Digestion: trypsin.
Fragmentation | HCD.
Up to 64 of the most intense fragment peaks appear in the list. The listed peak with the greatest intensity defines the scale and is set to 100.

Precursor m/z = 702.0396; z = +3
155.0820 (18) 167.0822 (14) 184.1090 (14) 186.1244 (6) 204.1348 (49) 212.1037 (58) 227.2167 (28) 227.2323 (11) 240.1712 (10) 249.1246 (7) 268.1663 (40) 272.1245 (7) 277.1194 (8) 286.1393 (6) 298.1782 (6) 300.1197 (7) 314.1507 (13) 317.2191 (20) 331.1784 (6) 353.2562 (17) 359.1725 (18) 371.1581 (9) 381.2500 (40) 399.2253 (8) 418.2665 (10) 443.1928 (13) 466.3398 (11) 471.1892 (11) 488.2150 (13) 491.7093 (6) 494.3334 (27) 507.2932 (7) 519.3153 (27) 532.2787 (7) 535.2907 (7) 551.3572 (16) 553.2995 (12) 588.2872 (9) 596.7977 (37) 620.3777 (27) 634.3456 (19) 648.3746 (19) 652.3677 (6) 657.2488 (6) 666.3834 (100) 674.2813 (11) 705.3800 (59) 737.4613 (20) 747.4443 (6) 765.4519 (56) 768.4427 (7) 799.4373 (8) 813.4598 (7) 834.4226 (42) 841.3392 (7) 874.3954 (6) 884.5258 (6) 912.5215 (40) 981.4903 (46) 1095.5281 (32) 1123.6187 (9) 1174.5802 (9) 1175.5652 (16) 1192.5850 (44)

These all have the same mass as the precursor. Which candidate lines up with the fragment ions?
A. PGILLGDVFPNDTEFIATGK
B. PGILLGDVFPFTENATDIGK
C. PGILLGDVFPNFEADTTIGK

Answer: C (PGILLGDVFPNFEADTTIGK).

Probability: 0.99
Peak identities:
- b7, 666.38
- y7, 705.38
- int(PN), 212.10
- b8, 765.45
- y2, 204.13
- y9, 981.49
- y11, 1192.59
- y8, 834.42
- b3, 268.17
- b4, 381.25
- b9, 912.52
- y11^2+, 596.80
- y10, 1095.53
- y5, 519.32
- b5, 494.33
- y3, 317.22
- a8, 737.46
- y6, 634.35
- b7-18, 648.37
- b2, 155.08
- int(FPN), 359.17
- a4, 353.26
- y11-17, 1175.57
- b6, 551.36
- int(PN-28), 184.11
- int(PNFE), 488.22
- int(PNFEAD), 674.28
- a5, 466.34
- a3, 240.17
- y4, 418.27
- y11-17^2+, 588.29
- y11-18, 1174.58
- b11, 1123.62
- int(LLGD), 399.23
- int(FE), 277.12
- int(GDV), 272.12
- int(FE-28), 249.12
- int(LGD), 286.14
- y2-18, 186.12
- a9, 884.53
- b8-18, 747.44